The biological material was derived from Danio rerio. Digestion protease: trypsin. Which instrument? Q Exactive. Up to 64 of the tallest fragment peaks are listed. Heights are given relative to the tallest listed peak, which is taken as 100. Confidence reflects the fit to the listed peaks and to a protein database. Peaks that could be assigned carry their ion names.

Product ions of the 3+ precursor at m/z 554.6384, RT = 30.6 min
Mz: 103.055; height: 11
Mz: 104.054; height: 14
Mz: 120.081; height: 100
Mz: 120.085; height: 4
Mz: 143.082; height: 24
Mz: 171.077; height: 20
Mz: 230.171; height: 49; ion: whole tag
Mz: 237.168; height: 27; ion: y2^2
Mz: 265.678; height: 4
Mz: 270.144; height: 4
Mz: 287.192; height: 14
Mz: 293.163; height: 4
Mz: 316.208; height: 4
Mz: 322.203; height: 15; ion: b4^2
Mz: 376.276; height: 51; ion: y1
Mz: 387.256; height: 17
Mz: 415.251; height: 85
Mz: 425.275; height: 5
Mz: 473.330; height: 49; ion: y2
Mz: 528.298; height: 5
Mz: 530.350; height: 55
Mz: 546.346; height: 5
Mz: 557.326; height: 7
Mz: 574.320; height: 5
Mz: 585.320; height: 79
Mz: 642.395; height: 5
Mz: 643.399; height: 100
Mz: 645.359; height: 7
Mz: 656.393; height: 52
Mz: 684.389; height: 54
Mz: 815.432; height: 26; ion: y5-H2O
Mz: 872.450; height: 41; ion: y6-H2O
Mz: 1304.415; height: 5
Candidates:
  [TMT6plex]-VSRAEGC[Carbamidomethyl]EAPK[TMT6plex] (90%)
Modified residues: a TMT 6/10/11-plex tag on the N-terminus, carbamidomethylation on C7 and a TMT 6/10/11-plex tag on K11
Formula: C64[13C]8H122N18[15N]2O22S
Monoisotopic mass: 1660.8972 Da
Precursor error: -2.3 ppm
Explained intensity: 27%
Organism: Danio rerio
Order taken from the database: V1-A4, E5-A9